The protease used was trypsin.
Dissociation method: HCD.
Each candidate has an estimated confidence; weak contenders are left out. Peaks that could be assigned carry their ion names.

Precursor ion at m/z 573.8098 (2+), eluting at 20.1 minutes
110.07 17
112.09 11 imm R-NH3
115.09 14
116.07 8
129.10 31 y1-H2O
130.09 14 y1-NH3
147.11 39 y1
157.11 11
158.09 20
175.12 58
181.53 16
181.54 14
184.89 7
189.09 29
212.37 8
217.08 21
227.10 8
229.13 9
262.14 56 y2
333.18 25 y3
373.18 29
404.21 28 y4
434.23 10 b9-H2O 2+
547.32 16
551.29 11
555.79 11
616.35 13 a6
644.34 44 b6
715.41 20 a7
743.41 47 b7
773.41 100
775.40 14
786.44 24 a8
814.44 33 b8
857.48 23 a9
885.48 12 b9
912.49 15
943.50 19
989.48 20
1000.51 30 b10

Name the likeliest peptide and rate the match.
RETGSLVAADK, 0.99

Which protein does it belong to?
Methanol dehydrogenase large subunit (MxaF1) (mxaF, D5MI78, Methylomirabilis oxygeniifera), residues 363 to 373.

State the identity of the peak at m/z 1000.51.
The peak at m/z 1000.51 is b10: the first 10 residues (RETGSLVAAD), charge 1+.

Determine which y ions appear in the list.
y1, y2, y3 and y4.